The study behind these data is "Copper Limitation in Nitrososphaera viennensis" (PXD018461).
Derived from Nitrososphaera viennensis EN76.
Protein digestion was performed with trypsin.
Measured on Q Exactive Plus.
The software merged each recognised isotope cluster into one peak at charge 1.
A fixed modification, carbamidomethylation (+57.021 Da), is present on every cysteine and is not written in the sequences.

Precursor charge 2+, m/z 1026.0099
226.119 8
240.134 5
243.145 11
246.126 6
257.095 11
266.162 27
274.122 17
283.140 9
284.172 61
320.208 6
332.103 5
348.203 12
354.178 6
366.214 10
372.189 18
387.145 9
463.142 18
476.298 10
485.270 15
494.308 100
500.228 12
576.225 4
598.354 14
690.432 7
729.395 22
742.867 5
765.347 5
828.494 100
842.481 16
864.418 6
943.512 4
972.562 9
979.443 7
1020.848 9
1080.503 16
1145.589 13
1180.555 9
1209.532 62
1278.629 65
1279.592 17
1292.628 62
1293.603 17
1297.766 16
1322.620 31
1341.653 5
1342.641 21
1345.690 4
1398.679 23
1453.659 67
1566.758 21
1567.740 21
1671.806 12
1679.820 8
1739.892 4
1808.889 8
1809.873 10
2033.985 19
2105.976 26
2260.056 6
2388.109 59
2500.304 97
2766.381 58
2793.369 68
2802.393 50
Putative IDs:
1) NKELLMIETDVNEAFER	firm
Modifications: none
Molecular formula: C88H143N23O31S
Mass error: +0.6 ppm
Matched intensity: 23%
Bonds covered: 10 of 16
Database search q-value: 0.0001
Source protein: A-type ATP synthase subunit E (atpE, A0A060HIZ5)
Residues: 76-92
Taxon: Nitrososphaera viennensis
Residues the ladder does not order: N1-K2, N12-R17
Fragment assignments:
| m/z | ion |
|---|---|
| 226.119 | b2-NH3 |
| 243.145 | b2 |
| 354.178 | b3-H2O |
| 372.189 | b3 |
| 485.270 | b4 |
| 598.354 | b5 |
| 729.395 | b6 |
| 765.347 | y6 |
| 842.481 | b7 |
| 864.418 | y7 |
| 979.443 | y8 |
| 1080.503 | y9 |
| 1209.532 | y10 |
| 1322.620 | y11 |
| 1453.659 | y12 |
| 1566.758 | y13 |
| 1679.820 | y14 |
| 1808.889 | y15 |